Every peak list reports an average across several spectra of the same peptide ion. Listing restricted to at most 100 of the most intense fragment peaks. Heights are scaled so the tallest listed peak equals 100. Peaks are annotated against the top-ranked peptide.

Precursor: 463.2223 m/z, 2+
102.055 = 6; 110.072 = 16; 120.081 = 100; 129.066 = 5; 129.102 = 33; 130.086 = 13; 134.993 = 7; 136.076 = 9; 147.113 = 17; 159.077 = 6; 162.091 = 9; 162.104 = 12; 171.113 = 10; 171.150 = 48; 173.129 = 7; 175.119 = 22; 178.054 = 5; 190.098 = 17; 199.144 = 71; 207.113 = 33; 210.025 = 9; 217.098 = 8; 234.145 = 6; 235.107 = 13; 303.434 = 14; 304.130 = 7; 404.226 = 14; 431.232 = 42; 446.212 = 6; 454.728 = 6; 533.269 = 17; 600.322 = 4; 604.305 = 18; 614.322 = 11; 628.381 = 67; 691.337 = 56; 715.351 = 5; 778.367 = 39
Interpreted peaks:
175.119  y1 +R
404.226  y3 +TQ
533.269  y4 +E
604.305  y5 +A
691.337  y6 +S
778.367  y7 +S
235.107  b2 +FS
217.098  b2-H2O
304.130  b3-H2O
207.113  a2
159.077  int. SA
102.055  immonium E
120.081  immonium F
Sequence: FSSAETQR
P(correct): 99%
Modified residues: none | Formula: C38H60N12O15 | Calculated monoisotopic mass: 924.4301 Da | Bond coverage: 6 of 7 | Taxon: Escherichia coli

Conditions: The analysed material came from Escherichia coli. The fragments were produced by HCD.